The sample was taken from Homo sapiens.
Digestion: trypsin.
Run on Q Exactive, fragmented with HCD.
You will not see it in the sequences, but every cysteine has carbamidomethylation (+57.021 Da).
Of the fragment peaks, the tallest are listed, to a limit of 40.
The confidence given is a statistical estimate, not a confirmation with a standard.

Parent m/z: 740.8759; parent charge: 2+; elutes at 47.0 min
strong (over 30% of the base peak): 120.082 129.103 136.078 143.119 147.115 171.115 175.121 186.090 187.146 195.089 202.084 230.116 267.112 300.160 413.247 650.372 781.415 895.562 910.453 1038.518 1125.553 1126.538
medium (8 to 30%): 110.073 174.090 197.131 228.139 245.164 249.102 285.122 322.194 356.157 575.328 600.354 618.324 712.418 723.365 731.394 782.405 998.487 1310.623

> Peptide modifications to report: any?
No.

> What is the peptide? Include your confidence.
1. GIGQSQEMNTLFR, probability 99%

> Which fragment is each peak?
1125.553: y9, 143.119: a2, 171.115: b2, 910.453: y7, 781.415: y6, 1038.518: y8, 650.372: y5, 175.121: y1, 120.082: F immonium, 1310.623: y11, 228.139: b3, 322.194: y2

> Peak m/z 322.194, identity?
That peak, m/z 322.194, is y2: the last 2 residues (FR), charge 1+.